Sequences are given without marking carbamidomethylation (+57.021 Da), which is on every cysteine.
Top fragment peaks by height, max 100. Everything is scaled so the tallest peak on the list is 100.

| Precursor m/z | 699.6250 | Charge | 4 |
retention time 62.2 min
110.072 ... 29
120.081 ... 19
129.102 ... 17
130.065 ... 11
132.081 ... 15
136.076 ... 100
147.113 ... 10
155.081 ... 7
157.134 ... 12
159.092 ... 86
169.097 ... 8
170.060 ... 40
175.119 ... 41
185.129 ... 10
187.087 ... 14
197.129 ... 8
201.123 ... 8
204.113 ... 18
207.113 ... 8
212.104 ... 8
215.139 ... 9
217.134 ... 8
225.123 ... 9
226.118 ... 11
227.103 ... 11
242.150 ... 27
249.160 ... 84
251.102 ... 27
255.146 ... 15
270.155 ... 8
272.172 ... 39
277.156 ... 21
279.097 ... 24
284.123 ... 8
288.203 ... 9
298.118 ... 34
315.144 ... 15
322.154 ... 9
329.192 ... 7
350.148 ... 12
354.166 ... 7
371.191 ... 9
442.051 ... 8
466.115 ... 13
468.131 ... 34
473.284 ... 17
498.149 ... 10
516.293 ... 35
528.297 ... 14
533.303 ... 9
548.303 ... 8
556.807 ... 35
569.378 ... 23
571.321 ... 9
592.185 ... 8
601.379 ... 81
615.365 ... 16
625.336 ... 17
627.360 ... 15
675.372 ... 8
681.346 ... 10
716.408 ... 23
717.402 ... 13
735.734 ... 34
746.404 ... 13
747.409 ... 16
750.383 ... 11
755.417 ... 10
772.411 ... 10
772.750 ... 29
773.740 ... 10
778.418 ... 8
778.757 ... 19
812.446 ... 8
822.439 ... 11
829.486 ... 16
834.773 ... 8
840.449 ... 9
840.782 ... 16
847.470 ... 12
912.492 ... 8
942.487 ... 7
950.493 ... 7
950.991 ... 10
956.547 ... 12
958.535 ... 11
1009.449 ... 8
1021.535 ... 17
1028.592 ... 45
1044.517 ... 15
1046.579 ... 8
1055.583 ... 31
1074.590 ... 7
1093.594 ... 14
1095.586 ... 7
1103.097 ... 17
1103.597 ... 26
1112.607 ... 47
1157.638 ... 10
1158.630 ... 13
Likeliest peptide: LYWQGGPALGRSFLHGPELDKGQLR - 0.99
Elemental formula: C128H195N37O34
Precursor mass error: +1.5 ppm
Share of listed intensity explained: 54%
Bonds covered: 15 of 24
From protein: CD70 antigen (CD70, P32970)
Position in protein: 73-97
Taxon: Homo sapiens
Order not shown by the fragments: L1-Y2, G6-S12, F13-L14, G22-Q23
Peak labels: imm. H at 110.07 | imm. F at 120.08 | imm. Y at 136.08 | int GP at 155.08 | int AL-CO at 157.13 | imm. W at 159.09 | int PA at 169.10 | y1 at 175.12 | int AL at 185.13 | int GGP at 212.10 | int GPA at 226.12 | int PE at 227.10 | int QL at 242.15 | a2 at 249.16 | b2 at 277.16 | int GPE at 284.12 | y2 at 288.20 | int WQ at 315.14 | int YW-CO at 322.15 | int YW at 350.15 | y4 at 473.28 | y9++ at 528.30 | y10++ at 556.81 | y5 at 601.38 | y11++ at 625.34 | y6 at 716.41 | y21+++ at 735.73 | y13-H2O++ at 746.40 | y13++ at 755.42 | y22+++ at 778.42 | y22+++ 13C at 778.76 | y7 at 829.49 | y23+++ at 840.45 | y23+++ 13C at 840.78 | y8 at 958.54 | y9 at 1055.58 | y20++ at 1074.59 | y10-NH3 at 1095.59 | y21++ at 1103.10 | y21++ 13C at 1103.60 | y10 at 1112.61

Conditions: Species of origin: Homo sapiens. Enzyme used for proteolysis: trypsin. The fragments were produced by HCD.